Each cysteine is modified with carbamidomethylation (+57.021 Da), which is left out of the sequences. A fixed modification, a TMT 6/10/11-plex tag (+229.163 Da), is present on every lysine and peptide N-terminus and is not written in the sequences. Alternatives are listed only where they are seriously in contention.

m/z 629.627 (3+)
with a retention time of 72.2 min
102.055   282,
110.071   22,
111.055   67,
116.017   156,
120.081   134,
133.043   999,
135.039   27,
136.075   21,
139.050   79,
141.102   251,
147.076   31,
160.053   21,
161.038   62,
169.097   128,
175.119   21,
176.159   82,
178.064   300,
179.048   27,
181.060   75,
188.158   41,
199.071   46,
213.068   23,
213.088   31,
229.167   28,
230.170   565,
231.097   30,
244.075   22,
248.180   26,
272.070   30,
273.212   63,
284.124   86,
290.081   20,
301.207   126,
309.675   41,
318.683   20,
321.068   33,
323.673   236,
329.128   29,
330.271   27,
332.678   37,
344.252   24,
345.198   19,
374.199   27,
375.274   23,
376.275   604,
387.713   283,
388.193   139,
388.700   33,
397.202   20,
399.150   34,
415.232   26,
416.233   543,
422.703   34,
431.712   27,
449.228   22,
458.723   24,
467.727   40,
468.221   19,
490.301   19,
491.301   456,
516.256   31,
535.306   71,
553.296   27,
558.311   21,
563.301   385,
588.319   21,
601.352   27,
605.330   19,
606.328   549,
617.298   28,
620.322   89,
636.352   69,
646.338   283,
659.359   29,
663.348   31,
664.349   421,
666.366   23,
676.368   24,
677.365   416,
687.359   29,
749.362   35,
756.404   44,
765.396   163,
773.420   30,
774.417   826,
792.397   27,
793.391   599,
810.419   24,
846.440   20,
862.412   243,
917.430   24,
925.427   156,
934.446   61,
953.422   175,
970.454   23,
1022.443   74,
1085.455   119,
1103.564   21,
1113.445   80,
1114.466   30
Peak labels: 102.055 = immonium E; 120.081 = immonium F; 133.043 = immonium C(cam); 141.102 = internal PA-28; 169.097 = internal PA; 213.088 = internal TE-18; 230.170 = intact tag; 231.097 = internal TE; 272.070 = internal EC-18; 273.212 = a1; 284.124 = internal PAD; 290.081 = internal EC; 301.207 = b1; 321.068 = internal CC; 329.128 = internal CPA; 376.275 = y1; 387.713 = y5^2+; 399.150 = internal PADD; 416.233 = b2; 458.723 = y6-18^2+; 467.727 = y6^2+; 491.301 = y2; 535.306 = a3; 563.301 = b3; 588.319 = y3-18; 606.328 = y3; 636.352 = a4; 646.338 = b4-18; 659.359 = y4-18; 664.349 = b4; 677.365 = y4; 756.404 = y5-18; 765.396 = a5; 774.417 = y5; 793.391 = b5; 917.430 = y6-17; 925.427 = a6; 934.446 = y6; 953.422 = b6; 1085.455 = a7; 1113.445 = b7
Best hit: ADFTECCPADDK
Certainty: secure
Mods: only the fixed ones
Share of listed intensity explained: 77%
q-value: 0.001
Species: Equus caballus
Precursor neutral mass: 1885.859 Da
Residues whose order the peaks leave open: none

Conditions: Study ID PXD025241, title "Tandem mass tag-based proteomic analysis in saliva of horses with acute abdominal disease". Sample from Equus caballus. The study asks how the salivary proteome of horses changes with acute abdominal disease, to find possible biomarkers. Saliva from diseased horses and healthy horses was labelled with TMT 6-plex and run in multiplexed sets, each containing a pooled internal standard. Experimental condition: material: saliva; mixed conditions: acute abdominal disease and healthy horses with pooled internal standard. Protease for the digest: trypsin. Instrument used: Q Exactive Plus.